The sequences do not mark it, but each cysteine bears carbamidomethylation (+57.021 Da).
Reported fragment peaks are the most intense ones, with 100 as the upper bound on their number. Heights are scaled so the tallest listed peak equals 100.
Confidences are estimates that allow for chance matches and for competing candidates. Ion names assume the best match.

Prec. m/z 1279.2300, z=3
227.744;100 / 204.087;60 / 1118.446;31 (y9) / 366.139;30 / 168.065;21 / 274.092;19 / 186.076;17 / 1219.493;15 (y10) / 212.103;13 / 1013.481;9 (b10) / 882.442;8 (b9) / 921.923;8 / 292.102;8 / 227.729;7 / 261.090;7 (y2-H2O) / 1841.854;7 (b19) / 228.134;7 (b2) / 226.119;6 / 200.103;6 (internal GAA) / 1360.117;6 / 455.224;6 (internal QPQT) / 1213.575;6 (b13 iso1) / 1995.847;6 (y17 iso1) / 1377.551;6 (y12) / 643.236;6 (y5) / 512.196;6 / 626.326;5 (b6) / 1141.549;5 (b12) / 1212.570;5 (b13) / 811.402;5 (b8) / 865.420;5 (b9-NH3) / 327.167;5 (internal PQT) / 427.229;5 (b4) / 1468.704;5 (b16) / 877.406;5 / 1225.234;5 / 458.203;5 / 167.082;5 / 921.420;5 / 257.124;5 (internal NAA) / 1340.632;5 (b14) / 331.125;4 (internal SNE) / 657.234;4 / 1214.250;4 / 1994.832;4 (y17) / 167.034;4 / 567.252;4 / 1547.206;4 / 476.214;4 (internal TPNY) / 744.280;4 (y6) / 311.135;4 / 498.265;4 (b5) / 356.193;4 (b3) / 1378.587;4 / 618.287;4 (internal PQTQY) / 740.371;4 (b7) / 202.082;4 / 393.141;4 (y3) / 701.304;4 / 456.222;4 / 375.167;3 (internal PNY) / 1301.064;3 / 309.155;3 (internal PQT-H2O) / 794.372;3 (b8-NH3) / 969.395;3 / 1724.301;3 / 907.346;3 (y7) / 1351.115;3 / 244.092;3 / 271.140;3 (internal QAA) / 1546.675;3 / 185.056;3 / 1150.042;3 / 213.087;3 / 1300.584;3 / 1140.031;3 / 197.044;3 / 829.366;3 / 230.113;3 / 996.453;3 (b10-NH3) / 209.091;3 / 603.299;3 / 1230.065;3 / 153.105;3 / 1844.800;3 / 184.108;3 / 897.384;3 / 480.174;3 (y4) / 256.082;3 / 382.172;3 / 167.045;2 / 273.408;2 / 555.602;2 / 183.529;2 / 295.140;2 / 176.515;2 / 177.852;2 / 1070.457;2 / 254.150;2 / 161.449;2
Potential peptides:
1. VQQAAQNAAMGAAQGAMNQPQTQYSATPNYTYSNEM (0.99)
Chemical formula: C159H243N47O58S3
Theoretical neutral mass: 3834.6672 Da
Matched intensity: 33%
Backbone bonds with an ion: 22 of 35
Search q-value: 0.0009
Neutral mass: 3834.668 Da
Specificity: one end was not made by the enzyme

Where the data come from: For digestion, trypsin was used. Fragment ions were generated by HCD.